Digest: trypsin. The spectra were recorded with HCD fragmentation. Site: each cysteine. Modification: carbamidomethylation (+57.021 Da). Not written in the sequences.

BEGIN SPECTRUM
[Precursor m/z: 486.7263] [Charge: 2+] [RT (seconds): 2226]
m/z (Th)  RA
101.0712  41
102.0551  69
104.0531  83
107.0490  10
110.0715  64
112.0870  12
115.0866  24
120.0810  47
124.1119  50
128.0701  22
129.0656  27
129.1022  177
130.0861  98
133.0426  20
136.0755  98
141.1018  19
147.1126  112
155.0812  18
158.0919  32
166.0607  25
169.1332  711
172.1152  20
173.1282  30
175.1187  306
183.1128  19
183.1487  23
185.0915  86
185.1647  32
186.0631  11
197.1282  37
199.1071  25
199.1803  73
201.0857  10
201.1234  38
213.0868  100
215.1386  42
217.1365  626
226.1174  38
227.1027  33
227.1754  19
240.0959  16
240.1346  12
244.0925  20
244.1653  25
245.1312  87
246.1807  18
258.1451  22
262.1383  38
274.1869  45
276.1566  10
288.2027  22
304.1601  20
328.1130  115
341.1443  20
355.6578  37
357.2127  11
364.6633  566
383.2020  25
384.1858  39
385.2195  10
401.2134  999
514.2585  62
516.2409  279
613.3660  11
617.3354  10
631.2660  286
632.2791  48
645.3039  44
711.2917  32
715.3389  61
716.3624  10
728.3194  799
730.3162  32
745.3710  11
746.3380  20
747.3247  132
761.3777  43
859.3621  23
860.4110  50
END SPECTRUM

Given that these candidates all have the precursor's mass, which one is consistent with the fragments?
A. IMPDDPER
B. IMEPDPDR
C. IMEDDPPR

Option: A; peptide: IMPDDPER.

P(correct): 99%
Assigned peaks: Imm-E (102.06), Imm-M (104.05), Imm-R-NH3 (112.09), y1-NH3 (158.09), y1 (175.12), internal PD-CO (185.09), internal PE-CO (199.11), internal PD (213.09), a2 (217.14), internal PE (227.10), b2 (245.13), y2 (304.16), internal PDD (328.11), y6-H2O++ (355.66), y6++ (364.66), y3-H2O (383.20), y3-NH3 (384.19), y3 (401.21), y4 (516.24), y5 (631.27), y6-NH3 (711.29), y6 (728.32), y7 (859.36)